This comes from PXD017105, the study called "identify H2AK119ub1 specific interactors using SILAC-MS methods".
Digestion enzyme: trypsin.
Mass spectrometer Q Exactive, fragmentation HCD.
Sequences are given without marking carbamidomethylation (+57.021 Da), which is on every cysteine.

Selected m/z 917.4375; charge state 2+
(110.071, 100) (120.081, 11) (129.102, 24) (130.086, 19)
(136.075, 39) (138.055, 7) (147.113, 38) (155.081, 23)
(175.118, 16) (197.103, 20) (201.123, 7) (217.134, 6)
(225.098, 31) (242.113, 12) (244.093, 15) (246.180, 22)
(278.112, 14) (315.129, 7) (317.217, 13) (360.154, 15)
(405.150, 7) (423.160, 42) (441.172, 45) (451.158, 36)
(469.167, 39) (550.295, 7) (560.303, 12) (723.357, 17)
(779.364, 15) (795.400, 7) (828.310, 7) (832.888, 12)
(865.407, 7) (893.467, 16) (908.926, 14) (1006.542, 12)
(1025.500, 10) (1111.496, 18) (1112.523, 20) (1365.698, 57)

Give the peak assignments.
Imm-H (110.071) | Imm-F (120.081) | y1-18 (129.102) | y1-17 (130.086) | Imm-Y (136.075) | y1 (147.113) | SH-28 internal (197.103) | SH internal (225.098) | NE internal (244.093) | y2 (246.180) | YN internal (278.112) | NEA internal (315.129) | y3 (317.217) | PFD internal (360.154) | a4 (441.172) | b4-18 (451.158) | b4 (469.167) | y5 (560.303) | y6 (723.357) | y14(2+) (795.400) | b7 (828.310) | y8 (893.467) | parent-17(2+) (908.926) | y9 (1006.542) | b10 (1111.496) | y12 (1365.698)

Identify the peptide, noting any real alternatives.
EDSHPFDLGLYNEAVK (prob. 99%)